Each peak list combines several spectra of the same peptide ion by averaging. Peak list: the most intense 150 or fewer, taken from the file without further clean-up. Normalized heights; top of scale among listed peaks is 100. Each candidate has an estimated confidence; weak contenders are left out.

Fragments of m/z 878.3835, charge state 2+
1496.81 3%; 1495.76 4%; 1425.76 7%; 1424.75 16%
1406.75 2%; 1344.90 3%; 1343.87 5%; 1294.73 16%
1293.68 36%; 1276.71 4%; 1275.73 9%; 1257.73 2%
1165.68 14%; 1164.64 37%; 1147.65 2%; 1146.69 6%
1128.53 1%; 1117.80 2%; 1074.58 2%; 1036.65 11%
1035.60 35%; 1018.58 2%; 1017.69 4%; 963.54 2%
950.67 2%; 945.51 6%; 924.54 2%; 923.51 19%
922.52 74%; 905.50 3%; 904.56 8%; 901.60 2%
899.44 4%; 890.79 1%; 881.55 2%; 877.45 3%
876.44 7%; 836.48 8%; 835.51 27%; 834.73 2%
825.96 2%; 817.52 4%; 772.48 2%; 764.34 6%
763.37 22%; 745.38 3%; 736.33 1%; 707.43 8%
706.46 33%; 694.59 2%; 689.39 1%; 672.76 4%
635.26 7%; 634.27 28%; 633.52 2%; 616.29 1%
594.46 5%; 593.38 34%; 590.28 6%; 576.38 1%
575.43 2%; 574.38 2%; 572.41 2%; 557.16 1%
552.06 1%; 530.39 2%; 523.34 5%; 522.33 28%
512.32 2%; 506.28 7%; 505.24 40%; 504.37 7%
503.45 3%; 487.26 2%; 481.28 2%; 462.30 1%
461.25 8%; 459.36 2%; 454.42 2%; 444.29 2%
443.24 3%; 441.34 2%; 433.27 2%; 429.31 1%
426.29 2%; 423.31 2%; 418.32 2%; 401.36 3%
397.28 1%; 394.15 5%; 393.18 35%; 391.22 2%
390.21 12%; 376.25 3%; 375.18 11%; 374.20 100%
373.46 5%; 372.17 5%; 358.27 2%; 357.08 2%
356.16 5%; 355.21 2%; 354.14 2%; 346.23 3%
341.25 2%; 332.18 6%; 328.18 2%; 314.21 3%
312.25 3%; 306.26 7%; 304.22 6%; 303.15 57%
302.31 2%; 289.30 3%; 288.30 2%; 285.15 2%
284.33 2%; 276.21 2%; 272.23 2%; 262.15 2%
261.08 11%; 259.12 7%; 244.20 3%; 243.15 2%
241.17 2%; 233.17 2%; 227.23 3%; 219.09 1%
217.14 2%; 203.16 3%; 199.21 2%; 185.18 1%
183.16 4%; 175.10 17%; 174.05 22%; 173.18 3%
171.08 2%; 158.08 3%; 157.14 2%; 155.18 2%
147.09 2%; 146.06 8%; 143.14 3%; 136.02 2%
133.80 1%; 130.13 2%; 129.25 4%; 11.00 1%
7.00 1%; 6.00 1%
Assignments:
* 306.26 = y2+ +MR
* 393.18 = y3+ +S
* 522.33 = y4+ +E
* 593.38 = y5+ +A
* 706.46 = y6+ +L
* 835.51 = y7+ +E
* 922.52 = y8+ +S
* 1035.60 = y9+ +L
* 1164.64 = y10+ +E
* 1293.68 = y11+ +E
* 1424.75 = y12+ +M
* 1495.76 = y13+ +A
* 261.08 = b2+ +ME
* 332.18 = b3+ +A
* 158.08 = y1-NH3+
* 288.30 = y2-H2O+
* 289.30 = y2-NH3+
* 504.37 = y4-H2O+
* 817.52 = y7-H2O+
* 904.56 = y8-H2O+
* 1017.69 = y9-H2O+
* 1146.69 = y10-H2O+
* 1275.73 = y11-H2O+
* 1406.75 = y12-H2O+
* 314.21 = b3-H2O+
* 394.15 = y3+ M+1
* 523.34 = y4+ M+1
* 594.46 = y5+ M+1
* 707.43 = y6+ M+1
* 836.48 = y7+ M+1
* 923.51 = y8+ M+1
* 1036.65 = y9+ M+1
* 1165.68 = y10+ M+1
* 1294.73 = y11+ M+1
* 1425.76 = y12+ M+1
* 1496.81 = y13+ M+1
Possible sequences:
* MEAMEELSELAESMR	99%
Elemental formula: C70H118N18O28S3; Matched intensity: 48%; Residues the ladder does not order: M1-E2, M14-R15

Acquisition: In terms of species, the sample is from Zea mays. Method used for fragmentation: HCD. Fragment masses are of low resolution, good to about 0.5 m/z.